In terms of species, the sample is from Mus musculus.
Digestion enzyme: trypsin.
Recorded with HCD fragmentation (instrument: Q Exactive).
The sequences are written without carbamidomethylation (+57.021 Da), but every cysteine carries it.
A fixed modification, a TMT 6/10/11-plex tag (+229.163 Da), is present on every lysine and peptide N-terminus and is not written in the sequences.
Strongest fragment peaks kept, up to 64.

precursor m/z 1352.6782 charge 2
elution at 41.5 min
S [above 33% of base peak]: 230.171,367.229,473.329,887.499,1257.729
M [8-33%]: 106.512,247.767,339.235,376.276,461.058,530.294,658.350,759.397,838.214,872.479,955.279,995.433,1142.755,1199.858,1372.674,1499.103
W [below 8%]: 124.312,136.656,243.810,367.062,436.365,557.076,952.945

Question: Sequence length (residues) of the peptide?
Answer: 19 residues long.

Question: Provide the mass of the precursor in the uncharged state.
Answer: 2703.342 Da = 2 × (m/z − 1.00728).

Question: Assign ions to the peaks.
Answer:
473.33	y_2
230.17	cleaved tag
367.23	b_1
887.50	y_6
530.29	b_2
376.28	y_1
339.24	a_1
658.35	b_3
759.40	b_4
1372.67	b_10
872.48	b_5

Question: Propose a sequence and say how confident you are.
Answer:
1. HYQTIQEAGDWCVPSTEPK (secure)

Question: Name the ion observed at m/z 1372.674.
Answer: The identity of the m/z 1372.674 peak is b_10: the first 10 residues (HYQTIQEAGD), charge 1+.

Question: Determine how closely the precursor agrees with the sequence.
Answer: The calculated m/z is 1352.6757, so the error is +1.8 ppm.